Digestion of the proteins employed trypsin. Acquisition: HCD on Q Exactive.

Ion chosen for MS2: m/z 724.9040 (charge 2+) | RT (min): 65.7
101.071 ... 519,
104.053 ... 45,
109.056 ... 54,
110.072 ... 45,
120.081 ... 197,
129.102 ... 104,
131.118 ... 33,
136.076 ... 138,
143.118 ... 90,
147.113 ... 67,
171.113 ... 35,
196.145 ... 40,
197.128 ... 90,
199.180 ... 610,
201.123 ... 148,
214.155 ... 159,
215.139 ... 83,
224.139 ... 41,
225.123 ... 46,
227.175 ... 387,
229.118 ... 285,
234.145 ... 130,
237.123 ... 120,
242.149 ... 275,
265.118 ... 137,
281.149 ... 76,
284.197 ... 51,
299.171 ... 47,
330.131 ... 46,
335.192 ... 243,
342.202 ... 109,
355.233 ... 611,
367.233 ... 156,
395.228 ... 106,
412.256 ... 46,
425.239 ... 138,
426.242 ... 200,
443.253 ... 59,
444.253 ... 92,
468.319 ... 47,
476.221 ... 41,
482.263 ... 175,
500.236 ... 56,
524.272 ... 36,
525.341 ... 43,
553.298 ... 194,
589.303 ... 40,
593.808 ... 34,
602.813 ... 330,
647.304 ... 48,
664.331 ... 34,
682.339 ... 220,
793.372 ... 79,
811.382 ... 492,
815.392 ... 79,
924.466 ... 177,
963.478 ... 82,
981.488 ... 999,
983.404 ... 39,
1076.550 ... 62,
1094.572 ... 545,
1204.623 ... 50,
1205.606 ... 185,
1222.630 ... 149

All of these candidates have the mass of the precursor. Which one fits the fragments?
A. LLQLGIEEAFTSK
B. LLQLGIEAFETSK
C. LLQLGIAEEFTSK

A
Count of matched b and y ions: 15 for A, 13 for B and 13 for C.

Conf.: 0.99
Fragment annotation: 101.071: immonium Q | 120.081: immonium F | 129.102: y1-H2O | 143.118: internal LG-CO | 147.113: y1 | 171.113: internal LG | 199.180: a2 | 214.155: internal LQ-CO | 227.175: b2 | 234.145: y2 | 242.149: internal LQ | 284.197: internal LGI | 299.171: internal QLG | 330.131: internal EEA | 335.192: y3 | 355.233: b3 | 412.256: internal LQLG | 468.319: b4 | 482.263: y4 | 525.341: b5 | 553.298: y5 | 602.813: y11-H2O(2+) | 664.331: y6-H2O | 682.339: y6 | 793.372: y7-H2O | 811.382: y7 | 924.466: y8 | 963.478: y9-H2O | 981.488: y9 | 1094.572: y10 | 1204.623: y11-H2O | 1205.606: y11-NH3 | 1222.630: y11